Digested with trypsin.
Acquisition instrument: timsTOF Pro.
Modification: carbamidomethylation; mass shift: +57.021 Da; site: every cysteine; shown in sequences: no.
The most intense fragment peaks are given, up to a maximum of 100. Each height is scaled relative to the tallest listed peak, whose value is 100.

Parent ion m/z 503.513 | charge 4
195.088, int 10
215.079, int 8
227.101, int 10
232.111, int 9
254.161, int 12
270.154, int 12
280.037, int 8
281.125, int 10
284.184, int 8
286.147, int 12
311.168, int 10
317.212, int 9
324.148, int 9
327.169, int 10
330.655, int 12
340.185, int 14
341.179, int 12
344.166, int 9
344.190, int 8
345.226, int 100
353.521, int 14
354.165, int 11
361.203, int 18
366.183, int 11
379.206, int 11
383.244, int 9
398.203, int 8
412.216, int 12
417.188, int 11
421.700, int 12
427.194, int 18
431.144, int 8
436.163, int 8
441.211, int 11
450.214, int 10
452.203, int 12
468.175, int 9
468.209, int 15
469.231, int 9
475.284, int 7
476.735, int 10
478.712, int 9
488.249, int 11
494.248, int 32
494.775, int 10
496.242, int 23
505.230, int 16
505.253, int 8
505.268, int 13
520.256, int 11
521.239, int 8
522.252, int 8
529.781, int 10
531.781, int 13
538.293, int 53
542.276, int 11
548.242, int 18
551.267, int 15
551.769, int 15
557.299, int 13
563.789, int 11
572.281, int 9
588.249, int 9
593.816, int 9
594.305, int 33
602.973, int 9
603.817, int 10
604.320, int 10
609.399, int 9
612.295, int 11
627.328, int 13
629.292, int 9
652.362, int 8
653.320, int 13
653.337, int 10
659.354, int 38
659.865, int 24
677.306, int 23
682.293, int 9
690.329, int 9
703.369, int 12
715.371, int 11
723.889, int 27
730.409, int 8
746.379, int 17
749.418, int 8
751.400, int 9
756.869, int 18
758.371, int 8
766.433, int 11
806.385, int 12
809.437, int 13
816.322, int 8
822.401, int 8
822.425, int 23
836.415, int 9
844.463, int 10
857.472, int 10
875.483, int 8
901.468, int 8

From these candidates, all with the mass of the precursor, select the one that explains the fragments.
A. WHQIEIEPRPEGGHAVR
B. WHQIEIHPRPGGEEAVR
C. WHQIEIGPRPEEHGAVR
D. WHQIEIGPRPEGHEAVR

(A)

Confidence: 0.99
Peak annotations: 345.226 [y3], 538.293 [y10++], 659.354 [y12++], 594.305 [y11-NH3++], 723.889 [y13++], 677.306 [b5-NH3], 822.425 [y8], 756.869 [b13-NH3++], 340.185 [int IEP], 270.154 [y5++], 452.203 [b3], 715.371 [y13-NH3++], 529.781 [y10-NH3++], 844.463 [y15++], 324.148 [b2], 469.231 [int EIEP], 593.816 [y11-H2O++]